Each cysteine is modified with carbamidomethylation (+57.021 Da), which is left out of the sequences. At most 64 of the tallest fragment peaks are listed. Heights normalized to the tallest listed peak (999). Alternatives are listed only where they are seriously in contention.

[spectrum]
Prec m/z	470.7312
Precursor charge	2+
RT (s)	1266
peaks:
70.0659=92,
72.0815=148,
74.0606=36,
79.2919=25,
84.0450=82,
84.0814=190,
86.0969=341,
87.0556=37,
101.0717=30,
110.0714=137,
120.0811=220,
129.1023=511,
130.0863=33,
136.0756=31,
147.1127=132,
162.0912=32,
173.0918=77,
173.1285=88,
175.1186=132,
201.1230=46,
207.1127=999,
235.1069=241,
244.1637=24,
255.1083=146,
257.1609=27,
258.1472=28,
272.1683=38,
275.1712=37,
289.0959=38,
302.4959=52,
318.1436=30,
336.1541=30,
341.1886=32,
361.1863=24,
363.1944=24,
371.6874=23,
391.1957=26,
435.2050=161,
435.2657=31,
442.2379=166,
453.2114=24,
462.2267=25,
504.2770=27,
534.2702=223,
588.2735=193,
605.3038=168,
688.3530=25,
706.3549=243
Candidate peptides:
#1 SFTAVCQK (very high, 99%)
Modifications: only the fixed ones; Elemental formula: C40H65N11O13S; Theoretical neutral mass: 939.4484 Da; Explained intensity: 67%; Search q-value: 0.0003; Protein: Mannan-binding lectin serine protease 2 (MASP2, O00187); Residues: 343-350; Order taken from the database: S1-F2
Fragment annotation:
m/z 207.1127: a2
m/z 129.1023: y1-H2O
m/z 706.3549: y6
m/z 235.1069: b2
m/z 534.2702: y4
m/z 120.0811: Imm-F
m/z 84.0814: Imm-K-NH3
m/z 605.3038: y5
m/z 435.2050: y3
m/z 72.0815: Imm-V
m/z 147.1127: y1
m/z 84.0450: Imm-Q-NH3
m/z 173.0918: internal-TA
m/z 289.0959: internal-CQ
m/z 275.1712: y2
m/z 74.0606: Imm-T
m/z 130.0863: y1-NH3
m/z 318.1436: b3-H2O
m/z 101.0717: Imm-Q
m/z 336.1541: b3
m/z 258.1472: y2-NH3
m/z 257.1609: y2-H2O

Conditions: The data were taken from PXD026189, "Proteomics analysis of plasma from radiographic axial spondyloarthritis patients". The specimen is from Homo sapiens. Plasma proteomics of biologic-naive axial spondyloarthritis patients before and during treatment with the TNF inhibitor adalimumab, sampled at baseline, day 3-5, week 2 and week 14. Patients were classified as responders or non-responders by ASAS20 at week 14 to find markers of treatment effect and response. Sample details: material: depleted plasma; treatment: adalimumab; clinical group: axial spondyloarthritis, non-responder. Proteolysis: trypsin. Measurements were performed with Q Exactive HF as the instrument.